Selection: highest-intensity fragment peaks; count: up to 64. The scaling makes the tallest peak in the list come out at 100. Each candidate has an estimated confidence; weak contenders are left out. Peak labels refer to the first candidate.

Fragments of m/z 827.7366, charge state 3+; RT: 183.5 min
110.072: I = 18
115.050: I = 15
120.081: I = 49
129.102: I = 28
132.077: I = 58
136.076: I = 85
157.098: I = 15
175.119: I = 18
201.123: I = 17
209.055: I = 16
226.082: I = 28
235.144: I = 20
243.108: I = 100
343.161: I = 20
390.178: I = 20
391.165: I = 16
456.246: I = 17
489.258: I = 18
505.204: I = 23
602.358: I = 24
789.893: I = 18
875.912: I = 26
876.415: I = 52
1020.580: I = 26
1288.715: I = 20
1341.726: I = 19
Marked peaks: 110.07: immonium H, 120.08: immonium F, 129.10: y1-H2O+, 226.08: b2-NH3+, 243.11: b2+, 343.16: internal AAAE, 390.18: b3+, 489.26: y5+, 505.20: b4+, 602.36: y6+, 789.89: y15++, 875.91: y17++, 876.42: y17++ isotope, 1020.58: y10+
Possible sequences: {"NQFDLLGDVDNDDPAHLLAAAEK": "90%"}
PTMs: none
Chemical formula: C107H165N29O39
Calculated monoisotopic mass: 2480.1819 Da
Mass error: +2.4 ppm

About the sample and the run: The peptides result from digestion with trypsin. The instrument used was Q Exactive.